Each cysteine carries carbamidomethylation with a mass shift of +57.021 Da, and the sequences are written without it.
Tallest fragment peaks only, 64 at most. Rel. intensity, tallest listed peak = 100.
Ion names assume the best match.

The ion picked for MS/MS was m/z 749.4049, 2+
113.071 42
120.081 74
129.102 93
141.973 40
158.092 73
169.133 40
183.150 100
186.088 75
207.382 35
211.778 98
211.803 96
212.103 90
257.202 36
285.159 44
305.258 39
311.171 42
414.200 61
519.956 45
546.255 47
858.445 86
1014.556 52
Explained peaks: 858.45 = y8, 186.09 = b2 +NA, 285.16 = b3 +V, 414.20 = b4 +E, 158.09 = a2
First choice: NAVEILGALAQENR [90%]
Mods: none
Calculated mass: 1496.7947 Da
Share of listed intensity explained: 26%
Bond coverage: 4 of 13
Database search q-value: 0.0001
Protein match: Transcriptional regulator (H16_A0976, Q0KD02)
Protein positions: 8-21
Stretches of unproven order: N1-A2, G7-R14

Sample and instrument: organism=Cupriavidus necator H16. Sample conditions: strain: Re2058/pCB113 (derived from H16); material: promoter pull-down eluate from crude protein extract; medium: mineral salts medium with canola oil and urea; treatment: promoter DNA pull-down. The peptides result from digestion with trypsin. Spectra from Q Exactive HF. Processing: isotope clusters collapsed and converted to charge 1; other peaks left as measured.